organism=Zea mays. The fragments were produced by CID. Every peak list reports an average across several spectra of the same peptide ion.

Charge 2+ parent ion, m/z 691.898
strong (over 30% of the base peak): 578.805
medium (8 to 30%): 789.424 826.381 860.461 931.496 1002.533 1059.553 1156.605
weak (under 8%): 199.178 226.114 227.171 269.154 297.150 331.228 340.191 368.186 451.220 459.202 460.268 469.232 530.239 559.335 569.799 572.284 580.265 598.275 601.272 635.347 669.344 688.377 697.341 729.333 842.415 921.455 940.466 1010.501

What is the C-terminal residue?
Lysine (K).

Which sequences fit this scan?
IIPGAAATEVELAK
Estimated probability: 0.99

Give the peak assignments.
y3 at 331.228; y4 at 460.268; y5 at 559.335; y6 at 688.377; y7 at 789.424; y8 at 860.461; y9 at 931.496; y10 at 1002.533; y11 at 1059.553; y12 at 1156.605; y12++ at 578.805; y13++ at 635.347; b2 at 227.171; y12-H2O++ at 569.799; a2 at 199.178; internal PGA at 226.114; internal PGAA at 297.150; internal PGAAA at 368.186; internal TEVE at 459.202; internal PGAAAT at 469.232

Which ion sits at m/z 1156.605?
Ion y12 is the peak at m/z 1156.605: the last 12 residues (PGAAATEVELAK), charge 1+.

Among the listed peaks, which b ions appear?
b2.

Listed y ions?
y3, y4, y5, y6, y7, y8, y9, y10, y11, y12 and y13.